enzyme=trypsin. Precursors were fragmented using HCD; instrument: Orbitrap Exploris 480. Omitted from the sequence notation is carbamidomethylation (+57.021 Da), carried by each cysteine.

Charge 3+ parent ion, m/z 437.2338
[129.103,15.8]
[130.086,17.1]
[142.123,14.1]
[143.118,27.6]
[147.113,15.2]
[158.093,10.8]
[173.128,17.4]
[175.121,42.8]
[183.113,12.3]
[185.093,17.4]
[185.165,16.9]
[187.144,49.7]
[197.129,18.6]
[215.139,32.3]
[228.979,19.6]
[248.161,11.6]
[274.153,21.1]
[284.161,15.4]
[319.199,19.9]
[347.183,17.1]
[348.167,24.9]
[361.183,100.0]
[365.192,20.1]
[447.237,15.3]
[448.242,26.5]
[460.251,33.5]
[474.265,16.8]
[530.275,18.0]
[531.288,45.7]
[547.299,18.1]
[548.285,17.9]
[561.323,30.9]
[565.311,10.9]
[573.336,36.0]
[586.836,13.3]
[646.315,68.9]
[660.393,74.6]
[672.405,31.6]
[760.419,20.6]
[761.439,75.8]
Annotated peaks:
175.12  y1 +R
361.18  y3 +GE
474.27  y4 +I
531.29  y5 +G
646.32  y6 +N(deam)
365.19  b3 +QVH
565.31  b5 +VT
158.09  y1-NH3
347.18  b3-H2O
348.17  b3-NH3
447.24  b4-NH3
547.30  b5-H2O
548.29  b5-NH3
274.15  b5-H2O++
Assignment: QVHVTVN(deam)GIGER [99%]
Modified residues: deamidation on N7
Molecular formula: C55H92N18O19
Calculated mass: 1308.6786 Da
Mass error: +0.7 ppm
Matched intensity: 39%
Bonds covered: 7 of 11
Observed mass: 1308.680 Da
Residues whose order the peaks leave open: Q1-H3, V4-T5, G10-E11